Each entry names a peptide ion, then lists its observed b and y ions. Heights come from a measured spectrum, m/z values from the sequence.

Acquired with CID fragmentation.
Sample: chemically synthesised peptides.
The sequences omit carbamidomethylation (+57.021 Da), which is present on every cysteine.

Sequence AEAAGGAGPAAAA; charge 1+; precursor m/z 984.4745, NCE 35
BEGIN PEAKS
400.183/60 b5
457.204/110 b6
528.278/90 y7
585.299/150 y8
642.321/130 y9
682.315/50 b9
713.358/110 y10
753.353/260 b10
824.390/789 b11
895.427/999 b12
913.437/30 y12
END PEAKS

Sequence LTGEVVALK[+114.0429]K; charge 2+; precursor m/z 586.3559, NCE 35
BEGIN PEAKS
215.139/120 b2
272.160/10 b3
386.258/30 y6++
389.251/290 y2
401.203/150 b4
450.779/30 y7++
479.290/210 y8++
500.271/230 b5
502.335/370 y3
513.303/20 b9++
529.814/340 y9++
573.372/789 y4
599.340/110 b6
670.377/130 b7
672.440/999 y5
771.509/480 y6
783.461/110 b8
900.551/60 y7
957.573/480 y8
1025.599/170 b9
1058.620/40 y9
END PEAKS

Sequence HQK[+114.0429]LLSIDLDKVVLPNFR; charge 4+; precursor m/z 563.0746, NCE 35
BEGIN PEAKS
245.482/10 b5+++
266.125/30 b2
267.145/170 y4++
311.177/50 b4++
312.187/10 b7+++
322.187/30 y2
323.687/60 y5++
324.871/20 y8+++
350.529/10 b8+++
367.719/210 b5++
373.221/20 y6++
388.224/10 b9+++
400.908/30 y10+++
411.235/110 b6++
422.756/20 y7++
436.230/80 y3
439.250/20 y11+++
467.777/140 b7++
469.265/50 b11+++
476.945/20 y12+++
486.803/40 y8++
502.288/90 b12+++
505.956/50 y13+++
508.263/50 b3
525.291/180 b8++
533.283/999 y4
535.310/360 b13+++
543.651/110 y14+++
544.317/649 y9++
573.005/80 b14+++
581.345/10 y15+++
581.833/40 b9++
600.859/130 y10++
605.356/10 b15+++
621.347/80 b4
639.346/50 b10++
643.370/20 b16+++
646.367/200 y5
658.372/370 y11++
662.058/10 y16+++
692.393/20 b17+++
703.394/110 b11++
704.744/50 y17+++
714.914/170 y12++
734.431/90 b5
745.436/110 y6
752.928/190 b12++
758.430/739 y13++
802.462/849 b13++
814.972/80 y14++
821.463/40 b6
844.504/30 y7
859.004/150 b14++
871.514/20 y15++
934.547/20 b7
END PEAKS

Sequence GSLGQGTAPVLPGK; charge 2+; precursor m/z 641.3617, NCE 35
BEGIN PEAKS
204.134/40 y2
301.187/999 y3
315.166/30 b4
414.271/230 y4
443.225/80 b5
484.282/30 y10++
500.246/20 b6
512.793/40 y11++
513.340/60 y5
569.335/60 y12++
601.294/30 b7
610.392/440 y6
672.331/110 b8
681.429/190 y7
782.477/120 y8
839.499/450 y9
868.452/140 b10
967.557/60 y10
981.536/909 b11
1024.579/80 y11
1078.589/20 b12
END PEAKS

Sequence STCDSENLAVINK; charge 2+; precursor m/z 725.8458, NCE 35
BEGIN PEAKS
261.156/500 y2
329.218/45 y6++
349.118/45 b3
374.240/772 y3
464.145/114 b4
473.308/568 y4
494.277/45 y9++
544.345/477 y5
551.177/182 b5
631.806/999 y11++
657.429/227 y6
680.219/318 b6
682.330/636 y12++
771.472/204 y7
794.262/91 b7
900.515/159 y8
907.346/227 b8
978.383/318 b9
987.547/272 y9
1077.452/795 b10
1102.574/272 y10
1190.536/500 b11
1262.604/68 y11
1304.579/114 b12
END PEAKS

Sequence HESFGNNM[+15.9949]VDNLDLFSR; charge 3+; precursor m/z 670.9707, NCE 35
BEGIN PEAKS
261.655/260 y4++
262.151/195 y2
267.109/39 b2
319.169/13 y5++
336.640/26 b6++
354.141/13 b3
375.711/39 y6++
393.662/78 b7++
409.219/350 y3
432.732/26 y7++
467.180/999 b8++
490.246/143 y8++
501.209/117 b4
516.714/195 b9++
522.303/311 y4
539.780/182 y9++
558.231/208 b5
574.227/143 b10++
613.298/195 y10++
631.249/298 b11++
637.330/818 y5
687.791/921 b12++
727.341/52 y12++
745.304/260 b13++
750.414/221 y6
755.851/52 y13++
786.317/169 b7
801.846/376 b14++
829.386/26 y14++
864.457/234 y7
872.902/65 y15++
875.380/337 b15++
918.896/65 b16++
933.352/208 b8
937.423/65 y16++
979.484/661 y8
1032.420/78 b9
1078.553/182 y9
1147.447/26 b10
1261.490/13 b11
END PEAKS

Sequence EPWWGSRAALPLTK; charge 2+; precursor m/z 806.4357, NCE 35
BEGIN PEAKS
248.160/50 y2
458.297/549 y4
521.249/25 b9++
571.381/150 y5
577.791/25 b10++
599.261/75 b4
600.348/50 y11++
626.317/50 b11++
642.419/75 y6
656.283/75 b5
682.859/25 b12++
693.388/150 y12++
713.456/75 y7
733.383/125 b13++
741.914/999 y13++
743.315/75 b6
899.416/50 b7
1013.610/150 y10
1041.490/125 b9
1154.574/599 b10
1199.690/50 y11
1364.711/100 b12
1465.759/100 b13
1482.822/75 y13
END PEAKS

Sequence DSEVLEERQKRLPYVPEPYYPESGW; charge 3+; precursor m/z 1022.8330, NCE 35
BEGIN PEAKS
575.246/170 y5
685.855/20 b11++
738.309/60 y6
742.397/30 b12++
872.455/80 b14++
921.989/490 b15++
958.448/20 b8
970.515/40 b16++
990.996/10 y16++
998.425/120 y8
1035.037/280 b17++
1083.563/100 b18++
1086.506/10 b9
1133.076/30 y18++
1165.095/240 b19++
1197.598/20 y19++
1224.521/190 y10
1246.626/999 b20++
1262.119/30 y20++
1318.661/50 y21++
1323.589/20 y11
1359.674/100 b22++
1368.195/20 y22++
1403.190/30 b23++
1431.701/150 b24++
1432.716/20 y23++
1583.705/10 y13
END PEAKS

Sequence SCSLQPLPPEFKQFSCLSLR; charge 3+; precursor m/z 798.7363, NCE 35
BEGIN PEAKS
248.070/10 b2
335.102/20 b3
448.186/30 b4
576.245/80 b5
643.340/20 y10++
735.382/20 y6
756.879/30 b13++
786.381/50 b7
804.914/40 y13++
861.456/20 y14++
882.450/20 y7
883.434/10 b8
909.982/999 y15++
974.011/140 y16++
1010.509/20 y8
1030.553/60 y17++
1074.070/150 y18++
END PEAKS

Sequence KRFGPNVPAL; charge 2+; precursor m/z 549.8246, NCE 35
BEGIN PEAKS
203.139/20 y2
285.203/20 b2
300.192/490 y3
399.260/80 y4
400.232/70 b7++
432.272/10 b3
448.759/150 b8++
484.277/310 b9++
489.293/20 b4
700.389/50 b6
799.457/999 b7
814.446/20 y8
970.547/20 y9
END PEAKS

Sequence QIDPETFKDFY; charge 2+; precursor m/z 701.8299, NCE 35
BEGIN PEAKS
242.150/80 b2
329.150/130 y2
357.177/200 b3
444.177/20 y3
475.219/20 y7++
523.745/579 y8++
537.759/140 b9++
572.271/420 y4
581.259/130 y9++
583.272/60 b5
611.293/490 b10++
637.801/20 y10++
684.320/410 b6
719.340/300 y5
820.388/280 y6
831.388/140 b7
949.430/30 y7
959.483/40 b8
1046.483/999 y8
1074.510/70 b9
1161.510/440 y9
1221.579/70 b10
END PEAKS

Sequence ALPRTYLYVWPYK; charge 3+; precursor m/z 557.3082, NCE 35
BEGIN PEAKS
185.128/50 b2
346.692/20 y5++
351.700/30 b6++
407.229/60 y3
408.242/90 b7++
428.224/80 y6++
438.282/10 b4
484.766/70 y7++
489.774/130 b8++
539.330/529 b5
566.297/20 y8++
593.308/120 y4
616.821/10 y9++
632.348/50 b10++
680.874/20 b11++
692.377/100 y5
694.872/20 y10++
702.393/70 b6
743.398/999 y11++
815.477/50 b7
855.440/100 y6
968.524/30 y7
978.541/20 b8
END PEAKS

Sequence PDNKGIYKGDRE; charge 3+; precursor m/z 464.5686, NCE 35
BEGIN PEAKS
148.060/20 y1
213.087/230 b2
302.656/100 y5++
304.162/190 y2
313.169/20 b6++
327.130/50 b3
384.188/220 y6++
394.701/50 b7++
419.188/80 y3
440.730/230 y7++
455.225/170 b4
458.748/579 b8++
469.241/40 y8++
476.210/989 y4
487.259/40 b9++
512.246/30 b5
533.288/160 y9++
544.772/110 b10++
590.309/999 y10++
604.305/300 y5
622.823/170 b11++
625.330/140 b6
647.823/989 y11++
767.368/150 y6
788.394/210 b7
880.452/10 y7
937.474/90 y8
END PEAKS

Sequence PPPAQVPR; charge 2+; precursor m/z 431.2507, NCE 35
BEGIN PEAKS
195.113/50 b2
272.172/10 y2
334.198/290 y6++
371.240/20 y3
382.724/999 y7++
499.299/40 y4
570.336/20 y5
590.330/10 b6
667.389/350 y6
764.441/60 y7
END PEAKS